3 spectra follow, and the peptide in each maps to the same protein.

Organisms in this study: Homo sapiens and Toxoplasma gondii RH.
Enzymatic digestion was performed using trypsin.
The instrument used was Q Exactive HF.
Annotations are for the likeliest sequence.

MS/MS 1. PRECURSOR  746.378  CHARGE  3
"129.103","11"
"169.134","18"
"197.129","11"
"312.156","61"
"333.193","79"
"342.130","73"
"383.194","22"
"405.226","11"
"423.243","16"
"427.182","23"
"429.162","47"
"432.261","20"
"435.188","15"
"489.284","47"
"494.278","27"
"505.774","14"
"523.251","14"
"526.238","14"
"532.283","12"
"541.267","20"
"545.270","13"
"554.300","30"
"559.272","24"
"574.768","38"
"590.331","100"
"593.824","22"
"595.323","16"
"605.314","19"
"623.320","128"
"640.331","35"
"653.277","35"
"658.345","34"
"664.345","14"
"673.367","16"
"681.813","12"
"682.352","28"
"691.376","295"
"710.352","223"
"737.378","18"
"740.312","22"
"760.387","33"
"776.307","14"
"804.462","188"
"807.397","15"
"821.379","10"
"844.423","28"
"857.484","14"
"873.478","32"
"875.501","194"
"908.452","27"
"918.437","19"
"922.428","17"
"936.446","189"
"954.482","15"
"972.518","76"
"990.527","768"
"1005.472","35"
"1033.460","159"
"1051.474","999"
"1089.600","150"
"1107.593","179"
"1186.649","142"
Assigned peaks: b9+ at 1051.47 | y9+ at 990.53 | y6+ at 691.38 | b6+ at 710.35 | y8+ at 875.50 | b8+ at 936.45 | y7+ at 804.46 | b9-H2O+ at 1033.46 | y10+ at 1089.60 | y11+ at 1186.65 | b5+ at 623.32 | y5+ at 590.33 | y2+ at 333.19 | y9-H2O+ at 972.52 | PED internal at 342.13 | DPV internal at 312.16 | SPED internal at 429.16 | y4+ at 489.28 | b10++ at 574.77 | PEDPVD internal at 653.28 | b4+ at 494.28 | a8+ at 908.45 | DPVD internal at 427.18 | PVDA internal at 383.19 | y11++ at 593.82 | y3+ at 432.26 | b8-H2O+ at 918.44 | b5-H2O+ at 605.31 | PV-CO internal at 169.13 | a5+ at 595.32 | b3+ at 423.24 | y6-H2O+ at 673.37 | b7+ at 807.40 | FAES internal at 435.19 | b9++ at 526.24 | y8-H2O+ at 857.48 | b12++ at 681.81 | PV internal at 197.13 | b3-H2O+ at 405.23 | y1-H2O+ at 129.10
Assignment: KFFAESPEDPVDALTTGVWK (confidence 99%)

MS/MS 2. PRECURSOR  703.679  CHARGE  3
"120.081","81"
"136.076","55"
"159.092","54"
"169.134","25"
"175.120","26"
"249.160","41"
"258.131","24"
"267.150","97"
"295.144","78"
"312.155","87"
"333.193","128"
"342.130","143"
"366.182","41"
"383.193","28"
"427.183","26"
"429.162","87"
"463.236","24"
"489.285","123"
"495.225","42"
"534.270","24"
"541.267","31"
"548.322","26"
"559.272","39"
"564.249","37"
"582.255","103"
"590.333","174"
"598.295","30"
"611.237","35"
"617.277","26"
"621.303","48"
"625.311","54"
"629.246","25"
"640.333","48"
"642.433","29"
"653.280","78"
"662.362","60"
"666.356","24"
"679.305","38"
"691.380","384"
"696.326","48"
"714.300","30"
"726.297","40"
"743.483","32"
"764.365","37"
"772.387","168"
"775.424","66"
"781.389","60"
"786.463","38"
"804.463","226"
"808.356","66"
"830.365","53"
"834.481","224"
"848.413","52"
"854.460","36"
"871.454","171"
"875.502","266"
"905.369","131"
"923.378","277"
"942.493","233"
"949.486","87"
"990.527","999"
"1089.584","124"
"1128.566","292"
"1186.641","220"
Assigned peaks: y9+ at 990.53 | y6+ at 691.38 | b8+ at 923.38 | y8+ at 875.50 | y7+ at 804.46 | y11+ at 1186.64 | y5+ at 590.33 | PED internal at 342.13 | b8-H2O+ at 905.37 | y2+ at 333.19 | y10+ at 1089.58 | y4+ at 489.29 | b5+ at 582.26 | a2+ at 267.15 | DPV internal at 312.16 | SPED internal at 429.16 | immonium F at 120.08 | b2+ at 295.14 | PEDPVD internal at 653.28 | b7+ at 808.36 | immonium W at 159.09 | b4+ at 495.23 | b3+ at 366.18 | b6+ at 679.31 | b5-H2O+ at 564.25 | PVDA internal at 383.19 | DPVD internal at 427.18
Assignment: FFAESPEDPVDALTTGVWK (confidence 99%)

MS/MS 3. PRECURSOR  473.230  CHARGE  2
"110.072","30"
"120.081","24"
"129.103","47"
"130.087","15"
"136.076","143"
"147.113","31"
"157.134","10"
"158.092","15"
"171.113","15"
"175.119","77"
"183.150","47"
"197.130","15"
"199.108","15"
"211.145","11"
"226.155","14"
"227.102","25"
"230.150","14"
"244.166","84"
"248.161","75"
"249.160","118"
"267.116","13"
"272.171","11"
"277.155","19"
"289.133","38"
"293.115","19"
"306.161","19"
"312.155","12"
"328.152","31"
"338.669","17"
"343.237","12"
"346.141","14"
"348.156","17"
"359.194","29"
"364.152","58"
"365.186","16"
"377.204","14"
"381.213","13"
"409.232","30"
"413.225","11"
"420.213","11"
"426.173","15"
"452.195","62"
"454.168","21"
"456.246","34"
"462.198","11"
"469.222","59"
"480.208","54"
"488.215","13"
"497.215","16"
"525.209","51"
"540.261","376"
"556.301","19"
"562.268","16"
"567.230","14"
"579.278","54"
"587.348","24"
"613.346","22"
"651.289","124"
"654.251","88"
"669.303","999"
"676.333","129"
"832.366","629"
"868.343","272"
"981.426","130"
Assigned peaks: y5+ at 669.30 | y6+ at 832.37 | y4+ at 540.26 | immonium Y at 136.08 | y5-H2O+ at 651.29 | a2+ at 249.16 | y1+ at 175.12 | y3-NH3+ at 452.20 | y3+ at 469.22 | YEA internal at 364.15 | y2-NH3+ at 289.13 | y2+ at 306.16 | b2+ at 277.16 | YE internal at 293.12 | y1-NH3+ at 158.09 | YEA-H2O internal at 346.14
Assignment: LYEAYMR (confidence 99%)

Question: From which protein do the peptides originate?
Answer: Dense granule protein DG32 (BN1205_054660, B9Q183, Toxoplasma gondii).

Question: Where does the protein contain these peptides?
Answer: LYEAYMR (119-125), KFFAESPEDPVDALTTGVWK (126-145), FFAESPEDPVDALTTGVWK (127-145).

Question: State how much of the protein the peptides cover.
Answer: They account for 27 of the protein's 219 residues (12%).